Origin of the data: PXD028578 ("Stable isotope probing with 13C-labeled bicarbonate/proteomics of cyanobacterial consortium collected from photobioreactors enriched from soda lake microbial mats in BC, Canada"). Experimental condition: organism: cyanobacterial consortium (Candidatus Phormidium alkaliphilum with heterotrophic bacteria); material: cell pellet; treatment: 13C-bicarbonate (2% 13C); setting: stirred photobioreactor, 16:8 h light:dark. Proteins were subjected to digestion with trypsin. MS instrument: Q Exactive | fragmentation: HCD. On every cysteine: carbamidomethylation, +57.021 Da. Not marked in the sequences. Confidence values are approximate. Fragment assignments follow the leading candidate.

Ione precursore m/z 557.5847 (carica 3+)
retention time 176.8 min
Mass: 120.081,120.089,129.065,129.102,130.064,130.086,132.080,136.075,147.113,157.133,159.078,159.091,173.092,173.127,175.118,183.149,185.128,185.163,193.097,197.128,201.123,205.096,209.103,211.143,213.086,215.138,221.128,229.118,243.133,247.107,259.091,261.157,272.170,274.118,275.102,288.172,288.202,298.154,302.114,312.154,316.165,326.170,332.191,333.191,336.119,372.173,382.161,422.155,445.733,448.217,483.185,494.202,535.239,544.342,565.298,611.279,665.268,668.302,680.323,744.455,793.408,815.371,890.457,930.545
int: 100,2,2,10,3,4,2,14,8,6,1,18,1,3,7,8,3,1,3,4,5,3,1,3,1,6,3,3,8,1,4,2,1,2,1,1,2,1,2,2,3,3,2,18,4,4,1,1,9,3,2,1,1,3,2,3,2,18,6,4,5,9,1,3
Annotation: immonium F = 120.08, y1-H2O = 129.10, y1-NH3 = 130.09, immonium Y = 136.08, y1 = 147.11, immonium W = 159.09, internal-FG = 205.10, a2 = 215.14, b2 = 243.13, internal-EE = 259.09, internal-DW-CO = 274.12, internal-DW = 302.11, y2-NH3 = 316.17, y2 = 333.19, internal-GYD = 336.12, b3 = 372.17, internal-EEY = 422.16, y3 = 448.22, internal-FGYD = 483.19, b4 = 535.24, y4 = 611.28, y5 = 668.30, y6 = 815.37
Leading candidate: LEEYSSFFGYDWK
Est. probability: 0.99
Molecular formula: C81H103N15O24
Share of listed intensity explained: 67%
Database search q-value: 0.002